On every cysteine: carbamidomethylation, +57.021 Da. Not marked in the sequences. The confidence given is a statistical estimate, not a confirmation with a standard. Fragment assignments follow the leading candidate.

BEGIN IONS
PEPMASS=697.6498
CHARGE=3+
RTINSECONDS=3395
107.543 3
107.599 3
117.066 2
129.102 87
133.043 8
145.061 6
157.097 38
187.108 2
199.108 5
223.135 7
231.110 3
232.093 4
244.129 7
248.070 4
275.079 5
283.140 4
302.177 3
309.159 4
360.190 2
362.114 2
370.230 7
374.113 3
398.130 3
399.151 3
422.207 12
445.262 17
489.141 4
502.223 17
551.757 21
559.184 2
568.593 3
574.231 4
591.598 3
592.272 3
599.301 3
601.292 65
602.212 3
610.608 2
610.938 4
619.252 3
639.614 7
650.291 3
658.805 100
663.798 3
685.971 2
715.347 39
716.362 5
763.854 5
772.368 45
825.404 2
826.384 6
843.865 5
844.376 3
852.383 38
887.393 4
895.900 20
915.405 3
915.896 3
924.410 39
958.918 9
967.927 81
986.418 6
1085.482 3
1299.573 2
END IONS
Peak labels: no assignments
Possible sequences: no peptide assigned
Measured neutral mass: 2089.928 Da

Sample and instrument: The sample under study is from Homo sapiens. Experimental condition: material: CD4+ T helper cells (TH0 culture); treatment: UV crosslinking; extract: oligo-dT RNA interactome capture eluate, RNase treated. Digested with trypsin. Setup: Q Exactive HF, HCD.